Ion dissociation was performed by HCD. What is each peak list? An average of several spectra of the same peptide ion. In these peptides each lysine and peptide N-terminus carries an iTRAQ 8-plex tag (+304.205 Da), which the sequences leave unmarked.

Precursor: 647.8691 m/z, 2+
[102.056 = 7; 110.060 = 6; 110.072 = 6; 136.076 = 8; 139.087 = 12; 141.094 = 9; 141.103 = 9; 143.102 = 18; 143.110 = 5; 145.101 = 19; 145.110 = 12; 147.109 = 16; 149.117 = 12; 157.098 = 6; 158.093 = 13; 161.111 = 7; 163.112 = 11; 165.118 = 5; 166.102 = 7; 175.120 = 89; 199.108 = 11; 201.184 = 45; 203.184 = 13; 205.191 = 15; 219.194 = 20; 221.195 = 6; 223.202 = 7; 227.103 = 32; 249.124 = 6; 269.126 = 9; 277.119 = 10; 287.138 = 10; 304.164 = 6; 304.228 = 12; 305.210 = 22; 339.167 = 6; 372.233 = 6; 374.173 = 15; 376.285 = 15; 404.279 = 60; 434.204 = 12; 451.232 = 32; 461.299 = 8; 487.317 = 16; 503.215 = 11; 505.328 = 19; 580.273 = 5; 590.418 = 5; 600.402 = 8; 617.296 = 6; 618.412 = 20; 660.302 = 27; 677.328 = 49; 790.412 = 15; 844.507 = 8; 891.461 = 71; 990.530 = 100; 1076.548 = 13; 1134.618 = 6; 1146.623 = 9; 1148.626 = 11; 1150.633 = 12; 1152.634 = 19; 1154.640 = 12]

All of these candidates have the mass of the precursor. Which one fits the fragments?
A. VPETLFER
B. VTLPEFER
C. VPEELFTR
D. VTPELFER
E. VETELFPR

B

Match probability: 99%
Peak assignments:
102.056	immonium E
158.093	y1-NH3+
175.120	y1+
199.108	int(PE-CO)
227.103	int(PE)
249.124	int(EF-CO)
277.119	int(EF)
287.138	y2-NH3+
304.164	y2+
305.210	intact tag
339.167	y5++
374.173	int(PEF)
376.285	a1+
404.279	b1+
434.204	y3-NH3+
451.232	y3+
487.317	b2-H2O+
503.215	int(PEFE)
505.328	b2+
580.273	y4+
590.418	a3+
600.402	b3-H2O+
618.412	b3+
660.302	y5-NH3+
677.328	y5+
790.412	y6+
844.507	b5+
891.461	y7+